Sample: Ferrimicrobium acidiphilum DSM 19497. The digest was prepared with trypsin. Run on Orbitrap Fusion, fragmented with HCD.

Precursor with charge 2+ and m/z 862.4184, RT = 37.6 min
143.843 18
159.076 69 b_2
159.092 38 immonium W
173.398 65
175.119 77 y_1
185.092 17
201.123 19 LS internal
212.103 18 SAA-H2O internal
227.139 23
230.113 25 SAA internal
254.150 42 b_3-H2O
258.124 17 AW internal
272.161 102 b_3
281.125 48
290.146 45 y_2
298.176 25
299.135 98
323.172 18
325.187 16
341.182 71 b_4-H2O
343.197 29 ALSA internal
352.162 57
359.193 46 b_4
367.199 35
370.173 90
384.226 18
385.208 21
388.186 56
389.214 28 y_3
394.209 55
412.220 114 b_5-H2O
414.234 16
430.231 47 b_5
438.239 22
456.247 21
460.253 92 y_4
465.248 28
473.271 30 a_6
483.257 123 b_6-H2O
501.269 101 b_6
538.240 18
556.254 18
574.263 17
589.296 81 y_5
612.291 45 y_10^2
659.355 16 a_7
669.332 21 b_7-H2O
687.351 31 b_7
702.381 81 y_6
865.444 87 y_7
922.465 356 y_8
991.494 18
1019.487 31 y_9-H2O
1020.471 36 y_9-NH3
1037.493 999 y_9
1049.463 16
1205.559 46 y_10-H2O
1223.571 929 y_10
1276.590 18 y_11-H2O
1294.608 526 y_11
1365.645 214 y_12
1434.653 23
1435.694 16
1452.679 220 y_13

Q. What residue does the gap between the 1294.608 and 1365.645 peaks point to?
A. The distance between the peaks is 71.037, which fits the residue mass of alanine (A), 71.037.

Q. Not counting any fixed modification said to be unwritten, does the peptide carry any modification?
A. Yes. Modification(s): deamidation on N8.

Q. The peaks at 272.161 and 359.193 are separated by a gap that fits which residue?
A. A gap of 87.032 fits serine (S), residue mass 87.032.

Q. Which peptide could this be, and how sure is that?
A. SALSAAWN[Deamidated]GYLEAVDR (confidence 99%)

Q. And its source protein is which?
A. Leucine-binding protein domain-containing protein (FEAC_01550, A0A0D8FY18), residues 282 to 297.

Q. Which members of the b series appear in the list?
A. b2, b3, b4, b5, b6 and b7.

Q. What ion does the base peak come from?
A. Identity of m/z 1037.493: y_9 - the last 9 residues (NGYLEAVDR), charge 1+.